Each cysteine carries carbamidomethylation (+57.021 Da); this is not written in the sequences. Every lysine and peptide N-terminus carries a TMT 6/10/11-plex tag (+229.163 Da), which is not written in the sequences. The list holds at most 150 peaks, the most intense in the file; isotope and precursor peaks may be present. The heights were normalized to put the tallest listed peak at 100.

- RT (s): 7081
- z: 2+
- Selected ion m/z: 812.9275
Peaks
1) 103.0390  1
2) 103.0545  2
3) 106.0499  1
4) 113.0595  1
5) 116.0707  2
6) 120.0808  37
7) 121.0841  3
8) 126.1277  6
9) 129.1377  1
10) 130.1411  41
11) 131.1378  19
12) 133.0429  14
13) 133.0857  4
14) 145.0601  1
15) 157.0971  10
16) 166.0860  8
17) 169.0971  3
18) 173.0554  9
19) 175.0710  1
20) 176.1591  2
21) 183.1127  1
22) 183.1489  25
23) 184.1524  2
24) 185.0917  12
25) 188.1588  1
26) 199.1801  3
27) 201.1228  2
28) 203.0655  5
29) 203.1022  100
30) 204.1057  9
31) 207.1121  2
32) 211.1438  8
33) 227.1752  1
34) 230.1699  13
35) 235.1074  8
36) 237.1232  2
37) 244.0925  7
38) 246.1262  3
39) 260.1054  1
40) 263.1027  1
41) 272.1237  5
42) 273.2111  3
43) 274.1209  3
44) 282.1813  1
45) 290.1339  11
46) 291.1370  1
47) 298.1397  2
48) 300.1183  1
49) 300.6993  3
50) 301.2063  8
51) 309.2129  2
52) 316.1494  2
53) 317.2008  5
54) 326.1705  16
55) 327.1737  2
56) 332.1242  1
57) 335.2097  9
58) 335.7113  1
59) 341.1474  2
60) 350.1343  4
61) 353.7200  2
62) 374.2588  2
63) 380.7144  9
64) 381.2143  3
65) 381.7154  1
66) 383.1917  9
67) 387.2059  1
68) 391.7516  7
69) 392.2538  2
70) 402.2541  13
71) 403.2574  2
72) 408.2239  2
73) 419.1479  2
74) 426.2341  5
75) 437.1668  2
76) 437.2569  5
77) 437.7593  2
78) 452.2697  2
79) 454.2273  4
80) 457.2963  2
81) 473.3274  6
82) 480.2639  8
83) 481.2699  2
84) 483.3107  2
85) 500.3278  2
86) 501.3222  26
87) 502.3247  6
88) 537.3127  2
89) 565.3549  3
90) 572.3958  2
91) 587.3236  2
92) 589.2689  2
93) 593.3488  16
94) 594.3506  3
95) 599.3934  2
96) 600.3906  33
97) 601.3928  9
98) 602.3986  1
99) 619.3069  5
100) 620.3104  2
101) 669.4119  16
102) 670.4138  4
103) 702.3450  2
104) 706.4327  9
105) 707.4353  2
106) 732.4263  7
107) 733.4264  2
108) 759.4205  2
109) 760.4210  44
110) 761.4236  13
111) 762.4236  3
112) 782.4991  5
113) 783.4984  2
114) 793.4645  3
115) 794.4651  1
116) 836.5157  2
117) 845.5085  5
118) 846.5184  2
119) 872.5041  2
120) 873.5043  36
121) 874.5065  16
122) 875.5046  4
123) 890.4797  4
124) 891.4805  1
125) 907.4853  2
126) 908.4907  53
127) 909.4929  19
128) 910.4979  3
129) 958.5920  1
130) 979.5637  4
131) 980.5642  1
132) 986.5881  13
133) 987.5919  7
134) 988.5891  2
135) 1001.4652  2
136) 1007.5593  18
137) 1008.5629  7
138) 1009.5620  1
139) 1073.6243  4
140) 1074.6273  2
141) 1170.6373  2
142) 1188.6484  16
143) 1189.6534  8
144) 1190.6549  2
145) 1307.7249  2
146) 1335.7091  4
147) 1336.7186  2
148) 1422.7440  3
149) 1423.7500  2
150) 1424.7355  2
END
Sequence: ATVVCLISDFSPS
ID confidence: very strong
PTMs: only the fixed ones
Molecular formula: C69[13C]4H118N15[15N]O23S
Theoretical neutral mass: 1623.8381 Da
Matched intensity: 61%
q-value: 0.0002
Peptide ends: one end was not made by the enzyme
Order taken from the database: none
Ion assignments: y1 106.0499, y2 203.1022, y3 290.1339, b1 301.2063, b2 402.2541, b3 501.3222, b4 600.3906, b5 760.4210, b6 873.5043, b7 986.5881, b8 1073.6243, b9 1188.6484, b10 1335.7091, b11 1422.7440, y2-H2O 185.0917, y3-H2O 272.1237, b3-H2O 483.3107, b9-H2O 1170.6373, a1 273.2111, a2 374.2588, a3 473.3274, a4 572.3958, a5 732.4263, a6 845.5085, a7 958.5920, a10 1307.7249, internal-SD-CO 175.0710, internal-TV-H2O 183.1127, internal-LI-CO 199.1801, internal-TV 201.1228, internal-SD 203.0655, internal-FS-CO 207.1121, internal-LI 227.1752, internal-FS 235.1074, internal-CL-CO 246.1262, internal-VC 260.1054, internal-DF 263.1027, internal-CL 274.1209, internal-ISD-H2O 298.1397, internal-ISD 316.1494, internal-SDF-H2O 332.1242, internal-SDF 350.1343, internal-CLI 387.2059, internal-SDFS 437.1668, immonium F 120.0808, immonium C(cam) 133.0429, whole tag 230.1699, reporter ion 126.1277, reporter ion 129.1377, reporter ion 130.1411, reporter ion 131.1378, immonium F M+1 121.0841, y2 M+1 204.1057, y3 M+1 291.1370, b2 M+1 403.2574, b3 M+1 502.3247, b4 M+1 601.3928, b4 M+2 602.3986, a5 M+1 733.4264, b5 M+1 761.4236, b5 M+2 762.4236, a6 M+1 846.5184, b6 M+1 874.5065, b6 M+2 875.5046, b7 M+1 987.5919, b7 M+2 988.5891, b8 M+1 1074.6273, b9 M+1 1189.6534, b9 M+2 1190.6549, b10 M+1 1336.7186, b11 M+1 1423.7500

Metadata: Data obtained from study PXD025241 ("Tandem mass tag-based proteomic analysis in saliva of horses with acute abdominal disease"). The biological material was derived from Equus caballus. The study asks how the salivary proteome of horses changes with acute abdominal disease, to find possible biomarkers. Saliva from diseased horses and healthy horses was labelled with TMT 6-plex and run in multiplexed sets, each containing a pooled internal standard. Sample details: material: saliva; mixed conditions: acute abdominal disease and healthy horses with pooled internal standard. Protein digestion was performed with trypsin. Instrument used: Q Exactive Plus.